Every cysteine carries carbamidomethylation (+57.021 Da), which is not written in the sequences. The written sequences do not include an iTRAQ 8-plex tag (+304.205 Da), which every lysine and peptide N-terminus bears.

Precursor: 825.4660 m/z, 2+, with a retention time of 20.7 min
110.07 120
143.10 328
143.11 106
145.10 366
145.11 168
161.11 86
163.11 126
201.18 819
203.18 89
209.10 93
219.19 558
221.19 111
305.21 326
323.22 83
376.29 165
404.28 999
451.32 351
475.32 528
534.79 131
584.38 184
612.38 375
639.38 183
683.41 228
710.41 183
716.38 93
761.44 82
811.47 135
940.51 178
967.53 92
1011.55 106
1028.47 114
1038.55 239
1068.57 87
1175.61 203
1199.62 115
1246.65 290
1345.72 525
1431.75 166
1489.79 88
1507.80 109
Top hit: VAHAQEAGMK - firm
Molecular formula: C57[13C]14H120N20[15N]2O20S
Calculated mass: 1648.9180 Da
Precursor error: -0.4 ppm
Cleavages seen: 9 of 9
Stretches of unproven order: none
Fragment annotation: 110.07 = immonium H | 209.10 = internal AH | 305.21 = tag ion | 376.29 = a1 | 404.28 = b1 | 451.32 = y1 | 475.32 = b2 | 534.79 = b8++ | 584.38 = a3 | 612.38 = b3 | 639.38 = y3 | 683.41 = b4 | 710.41 = y4 | 811.47 = b5 | 940.51 = b6 | 1011.55 = b7 | 1038.55 = y7 | 1068.57 = b8 | 1175.61 = y8 | 1199.62 = b9 | 1246.65 = y9

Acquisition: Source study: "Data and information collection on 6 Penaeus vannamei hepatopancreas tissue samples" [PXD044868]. The sample is from Penaeus vannamei. Experimental condition: material: hepatopancreas; treatment: white spot syndrome virus infection; time: 12 h post infection. Digest: trypsin. Run on Q Exactive HF.